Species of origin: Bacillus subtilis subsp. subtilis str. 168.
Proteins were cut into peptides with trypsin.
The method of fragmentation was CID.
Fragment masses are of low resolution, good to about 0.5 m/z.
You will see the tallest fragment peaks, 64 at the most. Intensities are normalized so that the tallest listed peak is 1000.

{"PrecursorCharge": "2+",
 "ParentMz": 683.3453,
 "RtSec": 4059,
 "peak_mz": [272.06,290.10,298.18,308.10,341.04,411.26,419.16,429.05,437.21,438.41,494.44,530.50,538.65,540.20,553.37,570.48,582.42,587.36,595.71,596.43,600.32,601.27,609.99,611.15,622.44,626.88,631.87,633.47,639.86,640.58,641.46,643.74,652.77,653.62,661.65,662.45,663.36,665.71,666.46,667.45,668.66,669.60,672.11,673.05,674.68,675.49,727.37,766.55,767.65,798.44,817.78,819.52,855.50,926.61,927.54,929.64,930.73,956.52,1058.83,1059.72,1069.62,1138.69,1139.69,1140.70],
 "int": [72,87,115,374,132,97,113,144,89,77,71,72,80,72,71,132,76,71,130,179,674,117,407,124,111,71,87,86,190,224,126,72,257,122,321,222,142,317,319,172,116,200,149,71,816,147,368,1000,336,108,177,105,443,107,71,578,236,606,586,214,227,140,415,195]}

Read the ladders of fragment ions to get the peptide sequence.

Neutral precursor mass: 1364.676 Da, from m/z 683.3453 at charge 2+.

We read the y series from the C-terminus, starting from water plus a proton (19.018):
y2 308.10: +289.08 = a gap that could be C(+57.02) + E
y3 437.21: +129.11 = E
y4 600.32: +163.11 = Y
y 926.61: +326.29 = tentatively Y + Y
y 1139.69: +213.08 = a gap that could be G + R, or N + V
Final y -> MH+: 225.99 = a gap that could be E + P, or L/I + L/I

Beginning at a proton (1.007), read the b ions from the N-terminus:
b 341.04: +340.03 = a gap (residues unknown)
b 596.43: +255.39 = a gap that could be R + V
b 766.55: +170.12 = a gap that could be A + V, or G + L/I
b 929.64: +163.09 = Y
b 1058.83: +129.19 = E
Last b ion to MH+ minus water: 288.84 = a gap that could be C(+57.02) + E

Given the precursor mass, the b ion at 341.04 and the y ion at 1139.69 break bonds that are 114.04 apart: tentatively N, or G + G
Given the precursor mass, the b ion at 341.04 and the y ion at 926.61 break bonds that are 99.04 apart: V
Given the precursor mass, the b ion at 596.43 and the y ion at 926.61 break bonds that are 156.35 apart: R

Reading, N- to C-terminus: <225.99><114.04>VR<170.12>YE<289.08> (unresolved stretches are given as masses).

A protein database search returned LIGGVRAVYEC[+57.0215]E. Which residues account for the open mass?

225.99: LI, 226.168 by calculation
114.04: GG, 114.043 by calculation
170.12: AV, 170.106 by calculation
289.08: C[+57.0215]E, 289.073 by calculation
Calculated mass 1364.676 Da; observed 1364.676 Da.

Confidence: near certain, 99%
Peak assignments: [(308.10, "y2"), (341.04, "b4"), (419.16, "y3-H2O"), (437.21, "y3"), (570.48, "y10²⁺"), (582.42, "y4-H2O"), (596.43, "b6"), (600.32, "y4"), (601.27, "y4 isotope"), (609.99, "b11²⁺"), (626.88, "y11²⁺"), (674.68, "precursor-H2O²⁺"), (766.55, "b8"), (767.65, "b8 isotope"), (926.61, "y7"), (927.54, "y7 isotope"), (929.64, "b9"), (930.73, "b9 isotope"), (1058.83, "b10"), (1059.72, "b10 isotope"), (1139.69, "y10"), (1140.70, "y10 isotope")]